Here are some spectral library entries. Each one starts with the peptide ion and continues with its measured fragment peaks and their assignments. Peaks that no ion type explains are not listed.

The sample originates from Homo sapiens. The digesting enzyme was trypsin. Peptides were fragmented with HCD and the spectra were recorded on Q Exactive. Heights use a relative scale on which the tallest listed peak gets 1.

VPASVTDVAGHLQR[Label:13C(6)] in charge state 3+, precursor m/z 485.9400
110.072 | 1.00 <H immonium>
169.134 | 0.30 <a2>
181.140 | 0.38 <y1>
197.129 | 0.25 <b2>
228.136 | 0.48 <internal VAG>
337.189 | 0.21 <b4-H2O>
393.740 | 0.21 <y7++>
422.283 | 0.25 <y3>
452.919 | 0.55 <y13+++>
501.777 | 0.51 <y9++>
571.273 | 0.23 <internal PASVTD>
594.826 | 0.32 <y11++>
616.361 | 0.69 <y5>
687.400 | 0.77 <y6>
786.462 | 0.23 <y7>
901.490 | 0.24 <y8>
1002.536 | 0.45 <y9>
Assignment confidence: 0.99